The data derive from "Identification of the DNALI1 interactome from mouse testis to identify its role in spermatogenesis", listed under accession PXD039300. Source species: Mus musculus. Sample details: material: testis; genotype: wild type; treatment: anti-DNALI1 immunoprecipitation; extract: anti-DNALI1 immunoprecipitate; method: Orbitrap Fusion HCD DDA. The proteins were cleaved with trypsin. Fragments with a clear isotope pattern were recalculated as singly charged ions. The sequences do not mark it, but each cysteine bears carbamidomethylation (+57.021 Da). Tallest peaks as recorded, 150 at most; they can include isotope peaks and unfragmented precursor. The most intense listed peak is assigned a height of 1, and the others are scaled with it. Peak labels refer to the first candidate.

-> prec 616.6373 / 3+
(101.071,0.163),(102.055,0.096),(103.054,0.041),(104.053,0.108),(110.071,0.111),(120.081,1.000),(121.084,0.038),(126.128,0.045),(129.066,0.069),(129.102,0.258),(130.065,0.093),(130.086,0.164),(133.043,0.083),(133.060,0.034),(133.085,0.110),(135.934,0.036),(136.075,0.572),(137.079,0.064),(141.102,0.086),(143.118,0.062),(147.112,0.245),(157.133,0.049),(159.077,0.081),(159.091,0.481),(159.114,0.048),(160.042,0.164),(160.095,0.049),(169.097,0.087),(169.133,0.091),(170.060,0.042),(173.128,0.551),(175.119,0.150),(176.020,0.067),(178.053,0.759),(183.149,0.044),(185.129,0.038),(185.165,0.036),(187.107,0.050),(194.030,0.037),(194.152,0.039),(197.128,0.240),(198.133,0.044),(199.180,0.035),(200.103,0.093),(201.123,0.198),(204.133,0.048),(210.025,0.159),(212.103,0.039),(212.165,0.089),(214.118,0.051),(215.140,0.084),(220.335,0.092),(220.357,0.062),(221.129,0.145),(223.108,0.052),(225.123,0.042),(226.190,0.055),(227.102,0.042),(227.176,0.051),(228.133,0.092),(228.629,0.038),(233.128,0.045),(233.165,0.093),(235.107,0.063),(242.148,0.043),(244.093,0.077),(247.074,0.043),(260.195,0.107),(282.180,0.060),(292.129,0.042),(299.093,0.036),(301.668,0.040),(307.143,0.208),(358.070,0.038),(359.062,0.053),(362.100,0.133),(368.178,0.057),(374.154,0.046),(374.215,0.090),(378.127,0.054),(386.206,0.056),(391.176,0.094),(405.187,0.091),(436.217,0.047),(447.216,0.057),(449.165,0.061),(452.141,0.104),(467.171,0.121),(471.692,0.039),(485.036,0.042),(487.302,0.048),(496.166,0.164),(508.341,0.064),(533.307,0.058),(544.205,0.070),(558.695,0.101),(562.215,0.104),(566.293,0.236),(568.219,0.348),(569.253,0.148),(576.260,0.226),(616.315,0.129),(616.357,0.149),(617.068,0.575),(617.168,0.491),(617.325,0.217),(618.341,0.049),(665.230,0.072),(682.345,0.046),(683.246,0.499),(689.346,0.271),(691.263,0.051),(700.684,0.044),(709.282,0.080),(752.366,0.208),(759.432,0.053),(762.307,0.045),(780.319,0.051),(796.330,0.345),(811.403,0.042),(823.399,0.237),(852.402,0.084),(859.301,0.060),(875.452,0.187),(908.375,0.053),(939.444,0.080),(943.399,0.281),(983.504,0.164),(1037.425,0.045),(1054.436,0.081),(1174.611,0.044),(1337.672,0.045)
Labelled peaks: 147.112 y1, 204.133 y2, 447.216 y4, 576.260 y5, 689.346 y6, 852.402 y7, 939.444 y8, 225.123 b2, 569.253 b5, 682.345 b6, 129.102 y1-H2O, 130.086 y1-NH3, 187.107 y2-NH3, 436.217 b4-H2O, 197.128 a2, 101.071 imm. Q, 102.055 imm. E, 136.075 imm. Y, 137.079 imm. Y M+1, 198.133 a2 M+1
Sequence: [Gln->pyro-Glu]-QLTQDLLNSYIENEGK
Confidence: near certain
PTMs: cyclisation to pyroglutamate on the N-terminus
Precursor error: -2.6 ppm
Share of listed intensity explained: 18%
Protein: Heat shock 70 kDa protein 4L (Hspa4l, P48722)
Position in protein: 591-606
Protein's organism: Mus musculus
Observed mass: 1846.890 Da
Order not shown by the fragments: Q1-L2, T3-D5, L7-N8, N13-E14